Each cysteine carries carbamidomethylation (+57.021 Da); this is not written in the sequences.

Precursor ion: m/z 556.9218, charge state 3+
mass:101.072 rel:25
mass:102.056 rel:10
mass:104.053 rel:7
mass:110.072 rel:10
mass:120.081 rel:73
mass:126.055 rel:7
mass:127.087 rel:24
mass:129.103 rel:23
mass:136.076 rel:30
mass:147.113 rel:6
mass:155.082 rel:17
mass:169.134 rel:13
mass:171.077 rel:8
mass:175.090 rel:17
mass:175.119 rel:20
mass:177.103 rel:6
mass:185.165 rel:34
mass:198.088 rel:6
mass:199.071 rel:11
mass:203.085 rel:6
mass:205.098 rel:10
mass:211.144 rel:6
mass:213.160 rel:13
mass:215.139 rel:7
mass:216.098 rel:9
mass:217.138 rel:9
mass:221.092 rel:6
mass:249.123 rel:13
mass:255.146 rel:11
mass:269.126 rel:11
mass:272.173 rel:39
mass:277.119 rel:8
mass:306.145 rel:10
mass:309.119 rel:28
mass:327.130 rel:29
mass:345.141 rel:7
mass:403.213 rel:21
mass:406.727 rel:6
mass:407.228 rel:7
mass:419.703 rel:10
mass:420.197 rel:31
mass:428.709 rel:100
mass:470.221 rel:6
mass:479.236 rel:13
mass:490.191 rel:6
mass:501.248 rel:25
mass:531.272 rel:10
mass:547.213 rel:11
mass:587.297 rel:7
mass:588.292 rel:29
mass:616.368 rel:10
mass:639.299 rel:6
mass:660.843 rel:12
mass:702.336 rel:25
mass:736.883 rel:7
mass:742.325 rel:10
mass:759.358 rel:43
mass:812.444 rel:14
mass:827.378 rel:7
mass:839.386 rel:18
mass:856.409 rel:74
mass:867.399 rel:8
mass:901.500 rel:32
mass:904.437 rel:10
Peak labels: {"175.12": "y1 +R", "272.17": "y2 +P", "403.21": "y3 +M", "531.27": "y4 +Q", "588.29": "y5 +G", "702.34": "y6 +N", "759.36": "y7 +G", "856.41": "y8 +P", "428.71": "y8++", "479.24": "y9++ +T", "345.14": "b3 +ESQ", "255.15": "y2-NH3", "742.33": "y7-NH3", "839.39": "y8-NH3", "420.20": "y8-NH3++", "199.07": "b2-H2O", "327.13": "b3-H2O", "490.19": "b4-H2O", "547.21": "b5-H2O", "102.06": "a1", "127.09": "int(PG-CO)", "155.08": "int(PG)", "177.10": "int(GF-CO)", "198.09": "int(SQ-H2O)", "205.10": "int(GF)", "216.10": "int(SQ)", "221.09": "int(YG)", "249.12": "int(FT)", "269.13": "int(PGN)", "306.15": "int(GFT)", "101.07": "immonium Q", "104.05": "immonium M", "120.08": "immonium F", "136.08": "immonium Y"}
Candidate peptides:
- ESQYGFTPGNGQMPR | secure, 99%
Modifications: none; Elemental formula: C71H105N21O24S; Monoisotopic mass: 1667.7362 Da; Precursor mass error: +4.4 ppm; Share of listed intensity explained: 68%; Cleavages seen: 10 of 14; Protein: UDP-N-acetylglucosamine transferase subunit ALG13 (ALG13, Q9NP73); Location: 712-726; Taxon: Homo sapiens; Measured neutral mass: 1667.744 Da; Residues whose order the peaks leave open: E1-Q3, Y4-F6

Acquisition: The sample was sourced from Homo sapiens. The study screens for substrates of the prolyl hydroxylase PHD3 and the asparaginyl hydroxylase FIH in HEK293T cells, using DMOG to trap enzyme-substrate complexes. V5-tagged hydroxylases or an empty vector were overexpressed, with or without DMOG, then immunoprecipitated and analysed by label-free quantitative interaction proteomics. Sample details: strain: HEK293T; medium: DMEM with 10% fetal calf serum and 2 mM glutamine; method: Q Exactive, HCD, label-free. The proteins were cleaved with trypsin. Spectra were acquired by HCD fragmentation.